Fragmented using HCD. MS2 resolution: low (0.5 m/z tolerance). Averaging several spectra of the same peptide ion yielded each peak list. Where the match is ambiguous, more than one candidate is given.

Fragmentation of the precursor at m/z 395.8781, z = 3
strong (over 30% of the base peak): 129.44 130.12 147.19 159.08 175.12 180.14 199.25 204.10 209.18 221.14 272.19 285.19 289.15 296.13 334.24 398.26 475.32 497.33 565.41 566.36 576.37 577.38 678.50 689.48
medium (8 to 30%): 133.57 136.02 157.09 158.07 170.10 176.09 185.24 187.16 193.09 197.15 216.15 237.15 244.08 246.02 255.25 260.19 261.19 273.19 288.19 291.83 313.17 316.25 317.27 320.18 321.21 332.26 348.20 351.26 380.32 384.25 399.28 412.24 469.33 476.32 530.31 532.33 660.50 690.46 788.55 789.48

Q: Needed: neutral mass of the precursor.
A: 1184.612 Da, obtained as 3 × (m/z − 1.00728).

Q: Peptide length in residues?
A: Its length is 9 residues.

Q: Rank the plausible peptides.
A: {"IM[Oxidation]HVITWNR": "99%"}

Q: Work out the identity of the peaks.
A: y_4 (576.37); y_1 (175.12); b_3 (398.26); y_3 (475.32); y_2 (289.15); immonium W (159.08); y_5 (689.48); y_4 M+1 (577.38); b_4 (497.33); y_6 (788.55); y_3 M+1 (476.32); b_3 M+1 (399.28); y_5 M+1 (690.46)